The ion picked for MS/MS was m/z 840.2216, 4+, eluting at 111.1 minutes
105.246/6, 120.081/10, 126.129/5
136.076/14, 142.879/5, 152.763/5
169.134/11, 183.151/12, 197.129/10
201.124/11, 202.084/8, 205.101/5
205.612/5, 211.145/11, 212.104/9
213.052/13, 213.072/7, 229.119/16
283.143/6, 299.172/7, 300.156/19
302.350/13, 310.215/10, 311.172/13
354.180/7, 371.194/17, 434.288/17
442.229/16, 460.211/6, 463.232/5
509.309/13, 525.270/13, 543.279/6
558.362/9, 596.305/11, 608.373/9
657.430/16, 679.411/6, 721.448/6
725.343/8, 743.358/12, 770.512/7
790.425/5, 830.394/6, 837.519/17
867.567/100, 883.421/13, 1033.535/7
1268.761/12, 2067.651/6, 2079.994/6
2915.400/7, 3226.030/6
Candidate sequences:
1. DLAAATAESAPNAAILVISNPVNSTVPIVAQVLK	0.90
Modified residues: none; Molecular formula: C149H253N39O48; Explained intensity: 71%; Bond coverage: 12 of 33; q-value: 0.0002; Source protein: Malate dehydrogenase, mitochondrial (MDH1, P17505); Residues: 118-151; Organism: Saccharomyces cerevisiae; Order not fixed by the main ion series: D1-L2, A7-E8, A10-V22, N23-V26, A30-K34
Peak annotations:
169.134 → int PV-CO
183.151 → int PI-CO
197.129 → int PV
201.124 → a2+
202.084 → int SN
211.145 → int PI
212.104 → int PN
229.119 → b2+
283.143 → int APN
299.172 → int VAQ
300.156 → b3+
310.215 → int VPI
311.172 → int NPV
354.180 → int APNA
371.194 → b4+
434.288 → y8++
442.229 → b5+
509.309 → int PIVAQ
525.270 → b6-H2O+
543.279 → b6+
558.362 → y5+
596.305 → b7-H2O+
657.430 → y6+
725.343 → b8-H2O+
743.358 → b8+
770.512 → y7+
830.394 → b9+
867.567 → y8+
883.421 → b10-H2O+
1268.761 → y12+

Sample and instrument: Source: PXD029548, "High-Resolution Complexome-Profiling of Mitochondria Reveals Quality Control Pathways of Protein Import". Sample from Saccharomyces cerevisiae. Experimental condition: material: isolated mitochondria; extract: digitonin-solubilised protein complexes, blue native gel slice; fraction: gel slice 113. Protease used: trypsin. Source instrument: Orbitrap Exploris 480.